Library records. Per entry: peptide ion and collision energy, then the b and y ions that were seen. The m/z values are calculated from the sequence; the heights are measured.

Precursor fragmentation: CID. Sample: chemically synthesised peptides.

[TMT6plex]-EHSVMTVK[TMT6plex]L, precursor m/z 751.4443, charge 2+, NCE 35
345.242 : 1.0 [y4^2]
359.213 : 34.0 [b1]
457.734 : 2.0 [b6^2]
489.360 : 36.0 [y2]
496.272 : 23.0 [b2]
507.268 : 1.0 [b7^2]
572.341 : 10.0 [y8^2]
583.304 : 24.0 [b3]
588.428 : 17.0 [y3]
682.372 : 26.0 [b4]
685.897 : 100.0 [b8^2]
689.476 : 31.0 [y4]
813.413 : 18.0 [b5]
820.516 : 47.0 [y5]
914.460 : 7.0 [b6]
919.585 : 25.0 [y6]
1006.617 : 37.0 [y7]
1013.529 : 13.0 [b7]
1143.676 : 34.0 [y8]

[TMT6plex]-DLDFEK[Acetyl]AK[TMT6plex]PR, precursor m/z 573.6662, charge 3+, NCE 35
175.119 : 2.0 [y1]
272.172 : 9.0 [y2]
315.218 : 2.0 [y3^2]
345.197 : 25.0 [b1]
350.737 : 3.0 [y4^2]
435.790 : 100.0 [y5^2]
458.281 : 20.0 [b2]
500.311 : 7.0 [y6^2]
510.266 : 2.0 [b6^2]
545.785 : 2.0 [b7^2]
629.430 : 4.0 [y3]
631.359 : 7.0 [y8^2]
687.901 : 30.0 [y9^2]
700.467 : 9.0 [y4]
720.377 : 7.0 [b4]
724.414 : 58.0 [b8^2]
772.940 : 8.0 [b9^2]
849.419 : 25.0 [b5]
870.572 : 4.0 [y5]
1019.525 : 2.0 [b6]
1090.562 : 2.0 [b7]

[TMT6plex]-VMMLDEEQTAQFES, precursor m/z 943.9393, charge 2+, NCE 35
329.239 : 3.4 [b1]
382.161 : 4.6 [y3]
460.279 : 3.4 [b2]
510.219 : 5.7 [y4]
581.257 : 3.4 [y5]
591.320 : 2.3 [b3]
682.304 : 1.1 [y6]
704.404 : 6.9 [b4]
810.363 : 100.0 [y7]
819.431 : 8.0 [b5]
948.473 : 4.6 [b6]
1077.516 : 21.8 [b7]
1183.475 : 2.3 [y10]
1205.574 : 17.2 [b8]
1306.622 : 11.5 [b9]
1377.659 : 28.7 [b10]
1505.718 : 21.8 [b11]
1558.640 : 4.6 [y13]
1652.786 : 2.3 [b12]

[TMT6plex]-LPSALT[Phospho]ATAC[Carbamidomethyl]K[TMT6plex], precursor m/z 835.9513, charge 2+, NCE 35
343.254 : 46.0 [b1]
376.276 : 27.0 [y1]
527.339 : 7.0 [b3]
536.306 : 14.0 [y2]
537.267 : 2.0 [y7^2]
572.785 : 6.0 [y8^2]
598.376 : 10.0 [b4]
607.344 : 22.0 [y3]
616.301 : 25.0 [y9^2]
664.828 : 8.0 [y10^2]
708.391 : 27.0 [y4]
711.460 : 20.0 [b5]
779.428 : 100.0 [y5]
892.474 : 1.0 [b6]
960.442 : 3.0 [y6]
963.511 : 1.0 [b7]
1064.559 : 3.0 [b8]
1073.526 : 3.0 [y7]
1135.596 : 2.0 [b9]
1144.563 : 7.0 [y8]
1231.595 : 33.0 [y9]
1295.627 : 8.0 [b10]
1328.648 : 35.0 [y10]

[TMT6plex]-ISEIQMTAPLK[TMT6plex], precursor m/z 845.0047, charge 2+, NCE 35
343.254 : 15.0 [b1]
376.276 : 28.0 [y1]
430.286 : 7.0 [b2]
489.360 : 4.0 [y2]
559.329 : 40.0 [b3]
586.413 : 100.0 [y3]
657.450 : 34.0 [y4]
672.413 : 30.0 [b4]
673.881 : 11.0 [y10^2]
758.497 : 33.0 [y5]
800.472 : 38.0 [b5]
889.538 : 24.0 [y6]
931.512 : 28.0 [b6]
1017.596 : 24.0 [y7]
1032.560 : 26.0 [b7]
1103.597 : 38.0 [b8]
1130.681 : 18.0 [y8]
1200.650 : 2.0 [b9]
1259.723 : 5.0 [y9]
1313.734 : 10.0 [b10]
1346.755 : 24.0 [y10]

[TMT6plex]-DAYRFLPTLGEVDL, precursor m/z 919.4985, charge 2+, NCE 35
345.197 : 6.0 [b1]
416.234 : 1.0 [b2]
546.806 : 1.0 [b7^2]
579.298 : 2.0 [b3]
597.329 : 5.0 [b8^2]
645.345 : 2.0 [y6]
653.871 : 7.0 [b9^2]
682.382 : 7.0 [b10^2]
735.399 : 3.0 [b4]
746.904 : 53.0 [b11^2]
796.438 : 26.0 [b12^2]
843.446 : 8.0 [y8]
853.951 : 100.0 [b13^2]
882.467 : 4.0 [b5]
956.530 : 1.0 [y9]
995.551 : 12.0 [b6]
1193.652 : 2.0 [b8]
1259.699 : 1.0 [y11]
1306.736 : 2.0 [b9]
1363.757 : 2.0 [b10]
1492.800 : 2.0 [b11]
1493.800 : 5.0 [y13]